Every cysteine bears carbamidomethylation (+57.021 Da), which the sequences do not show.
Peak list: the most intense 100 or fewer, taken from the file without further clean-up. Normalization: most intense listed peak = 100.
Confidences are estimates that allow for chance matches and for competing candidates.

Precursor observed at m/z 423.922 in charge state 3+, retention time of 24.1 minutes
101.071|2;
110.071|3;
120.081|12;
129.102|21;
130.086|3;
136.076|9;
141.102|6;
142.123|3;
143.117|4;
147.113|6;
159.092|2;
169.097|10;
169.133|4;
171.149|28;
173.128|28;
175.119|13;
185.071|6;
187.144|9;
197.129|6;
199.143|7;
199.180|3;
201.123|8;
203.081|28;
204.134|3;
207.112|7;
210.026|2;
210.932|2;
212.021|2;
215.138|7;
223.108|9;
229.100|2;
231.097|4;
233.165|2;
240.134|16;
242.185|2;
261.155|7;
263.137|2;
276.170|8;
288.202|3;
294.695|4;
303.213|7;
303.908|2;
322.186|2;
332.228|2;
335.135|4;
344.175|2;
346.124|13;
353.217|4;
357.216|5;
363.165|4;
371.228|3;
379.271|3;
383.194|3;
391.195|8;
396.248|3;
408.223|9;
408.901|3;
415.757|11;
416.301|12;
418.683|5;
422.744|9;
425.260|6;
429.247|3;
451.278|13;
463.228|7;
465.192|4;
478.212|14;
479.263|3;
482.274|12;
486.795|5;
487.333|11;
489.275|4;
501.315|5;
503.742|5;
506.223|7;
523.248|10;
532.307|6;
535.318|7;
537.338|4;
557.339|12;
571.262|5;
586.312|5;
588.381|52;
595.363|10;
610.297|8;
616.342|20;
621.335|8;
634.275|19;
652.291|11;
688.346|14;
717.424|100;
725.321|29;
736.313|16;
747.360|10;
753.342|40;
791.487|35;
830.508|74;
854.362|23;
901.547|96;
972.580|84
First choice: TVPAALETALKR
Est. probability: 0.99
Modified residues: none; Intensity explained: 48%; Source protein: beta-ketoacyl-[acyl-carrier-protein] synthase III (PPAR00522_LOCUS7390, A0A7S0USX3); Residues: 301-312
Ions assigned:
175.119,y1
303.213,y2
416.301,y3
487.333,y4
588.381,y5
294.695,y5^2
717.424,y6
830.508,y7
415.757,y7^2
901.547,y8
451.278,y8^2
972.580,y9
486.795,y9^2
535.318,y10^2
357.216,y10^3
201.123,b2
173.128,a2
141.102,internal-PA-28
169.097,internal-PA
169.133,internal-VP-28
197.129,internal-VP
231.097,internal-ET
240.134,internal-PAA
242.185,internal-LK
353.217,internal-PAAL

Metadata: Organism(s): Polytomella sp. SAG 198.80. Recorded for this sample: strain: SAG 198.80; material: cells; medium: HAP medium with acetate (1 gC/L); time: exponential growth phase. Digestion enzyme: trypsin. MS/MS acquired on Q Exactive HF.